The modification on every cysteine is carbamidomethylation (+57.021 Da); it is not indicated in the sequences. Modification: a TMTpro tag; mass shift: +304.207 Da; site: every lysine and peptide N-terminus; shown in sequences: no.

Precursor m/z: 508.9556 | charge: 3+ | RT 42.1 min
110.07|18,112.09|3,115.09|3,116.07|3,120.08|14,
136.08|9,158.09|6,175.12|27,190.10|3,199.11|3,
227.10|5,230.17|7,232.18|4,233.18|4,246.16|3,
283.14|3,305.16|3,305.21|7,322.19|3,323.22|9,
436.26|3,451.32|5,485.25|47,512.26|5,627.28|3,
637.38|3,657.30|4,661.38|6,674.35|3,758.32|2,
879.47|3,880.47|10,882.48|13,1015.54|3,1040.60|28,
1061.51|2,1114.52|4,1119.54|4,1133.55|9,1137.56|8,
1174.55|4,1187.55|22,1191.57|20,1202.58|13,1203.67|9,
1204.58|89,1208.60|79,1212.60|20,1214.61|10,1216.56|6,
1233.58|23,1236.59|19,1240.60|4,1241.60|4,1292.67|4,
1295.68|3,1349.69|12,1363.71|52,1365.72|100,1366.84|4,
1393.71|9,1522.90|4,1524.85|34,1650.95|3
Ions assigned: 112.09 is Imm-R-NH3, 120.08 is Imm-F, 136.08 is Imm-Y, 158.09 is y1-NH3, 175.12 is y1, 305.16 is y2-NH3, 305.21 is intact tag, 322.19 is y2, 436.26 is b1, 485.25 is y3, 657.30 is y5, 1040.60 is b4, 1203.67 is b5, 1524.85 is prec
Matches:
* MKGDYFR (confidence 99%)
Modifications: only the fixed ones
Molecular formula: C57[13C]14H111N13[15N]4O17S
Monoisotopic mass: 1523.8416 Da
Intensity explained: 23%
Observed mass: 1523.845 Da
Order not shown by the fragments: G3-D4

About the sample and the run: Taxon: Rattus norvegicus. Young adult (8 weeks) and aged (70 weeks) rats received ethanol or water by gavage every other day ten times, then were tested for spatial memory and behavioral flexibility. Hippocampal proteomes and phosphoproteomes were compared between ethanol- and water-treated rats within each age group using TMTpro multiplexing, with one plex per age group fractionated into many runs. Sample details: material: hippocampus; time: aged (70 weeks old at start); tmt mix: ethanol gavage and water gavage rats; fraction: 16. Proteins were digested with trypsin. What were the spectra measured on? Q Exactive HF.